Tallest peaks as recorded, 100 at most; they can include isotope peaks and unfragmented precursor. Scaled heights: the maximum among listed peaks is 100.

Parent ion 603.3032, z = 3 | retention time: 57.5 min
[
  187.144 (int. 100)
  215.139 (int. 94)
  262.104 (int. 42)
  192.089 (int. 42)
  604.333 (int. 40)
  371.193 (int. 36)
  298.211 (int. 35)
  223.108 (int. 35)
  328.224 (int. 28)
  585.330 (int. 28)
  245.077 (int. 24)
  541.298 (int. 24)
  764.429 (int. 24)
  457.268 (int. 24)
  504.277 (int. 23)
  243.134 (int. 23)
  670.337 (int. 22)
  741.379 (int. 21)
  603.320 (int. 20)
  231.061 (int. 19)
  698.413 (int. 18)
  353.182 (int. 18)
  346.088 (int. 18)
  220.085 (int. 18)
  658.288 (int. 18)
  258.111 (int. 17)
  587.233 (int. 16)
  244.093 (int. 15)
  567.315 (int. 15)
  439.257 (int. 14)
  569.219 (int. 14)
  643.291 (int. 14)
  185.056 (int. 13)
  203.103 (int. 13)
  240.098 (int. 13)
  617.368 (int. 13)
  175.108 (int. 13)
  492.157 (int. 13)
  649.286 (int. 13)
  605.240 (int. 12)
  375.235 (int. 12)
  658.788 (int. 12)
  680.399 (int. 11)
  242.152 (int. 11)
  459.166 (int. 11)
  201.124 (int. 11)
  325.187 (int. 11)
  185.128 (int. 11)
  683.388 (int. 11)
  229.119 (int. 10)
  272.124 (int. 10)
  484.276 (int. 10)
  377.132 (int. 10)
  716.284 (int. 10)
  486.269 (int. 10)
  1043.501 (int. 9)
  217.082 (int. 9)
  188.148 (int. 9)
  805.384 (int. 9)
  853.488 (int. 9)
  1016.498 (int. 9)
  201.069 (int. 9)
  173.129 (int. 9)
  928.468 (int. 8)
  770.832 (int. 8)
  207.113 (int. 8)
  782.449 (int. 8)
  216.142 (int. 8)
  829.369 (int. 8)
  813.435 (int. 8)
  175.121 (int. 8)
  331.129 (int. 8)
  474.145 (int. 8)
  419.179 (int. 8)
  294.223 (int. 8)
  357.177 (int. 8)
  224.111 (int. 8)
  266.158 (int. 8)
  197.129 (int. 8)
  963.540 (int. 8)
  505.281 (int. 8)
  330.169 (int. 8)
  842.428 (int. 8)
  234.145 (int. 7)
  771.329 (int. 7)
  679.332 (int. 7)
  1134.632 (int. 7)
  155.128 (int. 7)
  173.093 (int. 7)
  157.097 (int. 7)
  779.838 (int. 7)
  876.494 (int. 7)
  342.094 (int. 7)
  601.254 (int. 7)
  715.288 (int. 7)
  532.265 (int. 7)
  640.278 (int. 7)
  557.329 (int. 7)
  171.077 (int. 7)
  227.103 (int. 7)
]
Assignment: TTSEIFLSSTAEGADLR[Label:13C(6)15N(4)]
Reliability: confident, 99%
PTMs: a heavy SILAC label on R17
Calculated monoisotopic mass: 1806.8875 Da
Matched intensity: 15%
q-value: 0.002
Protein: Ankyrin repeat and KH domain-containing protein 1 (ANKHD1, Q8IWZ3)
Organism: Homo sapiens
Measured neutral mass: 1806.888 Da
Residues the ladder does not order: S3-E4, A14-D15
Peaks accounted for: 371.193 [y7++], 298.211 [y2], 541.298 [y5], 670.337 [y6], 741.379 [y7], 203.103 [b2], 175.108 [a2], 185.128 [y1], 272.124 [b3-H2O], 484.276 [y4], 1016.498 [y10], 419.179 [b4], 842.428 [y8], 679.332 [b6], 532.265 [b5]

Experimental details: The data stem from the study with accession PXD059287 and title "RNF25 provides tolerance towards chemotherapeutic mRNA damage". Sampled organism(s): Homo sapiens. Conditions of this sample: strain: HAP1; material: cells; dose: 5 µM; time: 4 hours; extract: diGly (ubiquitin remnant) peptide enrichment. Enzyme: trypsin. Instrument and fragmentation method: Q Exactive Plus, HCD.